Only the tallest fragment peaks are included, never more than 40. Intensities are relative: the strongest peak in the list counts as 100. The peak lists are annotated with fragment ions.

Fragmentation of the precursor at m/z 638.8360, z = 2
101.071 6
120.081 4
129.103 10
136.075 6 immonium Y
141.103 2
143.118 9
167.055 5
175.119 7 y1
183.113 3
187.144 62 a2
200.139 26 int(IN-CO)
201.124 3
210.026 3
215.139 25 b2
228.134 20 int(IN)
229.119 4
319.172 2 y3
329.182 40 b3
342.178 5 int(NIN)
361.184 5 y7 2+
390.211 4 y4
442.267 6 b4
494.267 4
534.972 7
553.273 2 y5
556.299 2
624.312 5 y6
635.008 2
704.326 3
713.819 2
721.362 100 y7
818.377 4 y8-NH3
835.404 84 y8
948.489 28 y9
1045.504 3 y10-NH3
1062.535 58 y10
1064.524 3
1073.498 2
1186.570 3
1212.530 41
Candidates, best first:
- TININPAYAGSR	very strong
Mods: none | Chemical formula: C55H89N17O18 | Bonds covered: 9 of 11 | Cleavage: one end was not made by the enzyme | Order not fixed by the main ion series: T1-I2, G10-S11

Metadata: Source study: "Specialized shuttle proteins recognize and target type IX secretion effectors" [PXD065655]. The specimen is from Flavobacterium johnsoniae. Recorded for this sample: strain: CJ1827 (streptomycin-resistant derivative of ATCC 17061); material: cell lysate; medium: Casitone Yeast Extract (CYE); extract: anti-GFP co-immunoprecipitation after DSSO cross-linking. The peptides result from digestion with trypsin. Data were collected on Q Exactive Plus. Fragment peaks have been charge-reduced to 1+ wherever their charge could be determined.